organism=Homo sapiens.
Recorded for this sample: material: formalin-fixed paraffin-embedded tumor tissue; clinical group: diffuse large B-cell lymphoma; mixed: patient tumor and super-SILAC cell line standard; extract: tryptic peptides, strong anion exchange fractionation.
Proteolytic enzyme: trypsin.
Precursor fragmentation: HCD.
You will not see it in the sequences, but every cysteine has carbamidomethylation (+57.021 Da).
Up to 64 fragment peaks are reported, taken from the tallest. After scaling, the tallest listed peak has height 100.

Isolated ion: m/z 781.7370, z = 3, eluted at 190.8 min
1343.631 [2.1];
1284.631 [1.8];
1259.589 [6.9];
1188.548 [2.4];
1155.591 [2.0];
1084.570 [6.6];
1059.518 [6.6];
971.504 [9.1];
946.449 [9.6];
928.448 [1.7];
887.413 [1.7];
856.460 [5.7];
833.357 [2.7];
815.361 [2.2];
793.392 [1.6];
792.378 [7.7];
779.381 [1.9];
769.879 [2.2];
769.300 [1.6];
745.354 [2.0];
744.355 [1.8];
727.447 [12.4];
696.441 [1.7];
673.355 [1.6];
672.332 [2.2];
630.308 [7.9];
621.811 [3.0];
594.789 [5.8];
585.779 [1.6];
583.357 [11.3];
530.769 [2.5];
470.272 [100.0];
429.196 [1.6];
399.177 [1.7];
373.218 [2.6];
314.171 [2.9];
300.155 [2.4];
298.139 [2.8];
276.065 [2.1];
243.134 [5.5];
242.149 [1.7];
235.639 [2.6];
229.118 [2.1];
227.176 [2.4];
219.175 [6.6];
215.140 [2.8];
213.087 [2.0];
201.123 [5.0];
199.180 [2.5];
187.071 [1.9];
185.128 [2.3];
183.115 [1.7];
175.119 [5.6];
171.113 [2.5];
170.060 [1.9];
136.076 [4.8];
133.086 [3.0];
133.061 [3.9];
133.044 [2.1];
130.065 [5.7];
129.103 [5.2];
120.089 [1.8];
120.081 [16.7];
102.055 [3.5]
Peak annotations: y1+ = 175.12 | y3+ = 373.22 | y4+ = 470.27 | y4++ = 235.64 | y5+ = 583.36 | y6+ = 696.44 | y7+ = 856.46 | y8+ = 971.50 | y9+ = 1084.57 | b9+ = 833.36 | b10+ = 946.45 | b11+ = 1059.52 | b12++ = 594.79 | b13+ = 1259.59 | b13++ = 630.31 | b15++ = 744.36 | b9-H2O+ = 815.36 | b10-H2O+ = 928.45 | b12-H2O++ = 585.78 | AL internal = 185.13 | N(+0.98)A internal = 187.07 | LL-CO internal = 199.18 | LD-CO internal = 201.12 | TL internal = 215.14 | LL internal = 227.18 | LD internal = 229.12 | LE internal = 243.13 | DC internal = 276.07 | ALD internal = 300.16 | LEA internal = 314.17 | EALD internal = 429.20 | immonium E = 102.06 | immonium C(cam) = 133.04
Assignment: KDGN(+0.98)ASGTTLLEALDCILPPTR
ID confidence: 99%
Other candidates: nothing close
Modifications: deamidation on N4
Formula: C99H167N27O36S
Calculated mass: 2342.1788 Da
Matched intensity: 68%
Bonds covered: 12 of 21
Neutral mass: 2342.189 Da
Order not fixed by the main ion series: K1-T9, P20-T21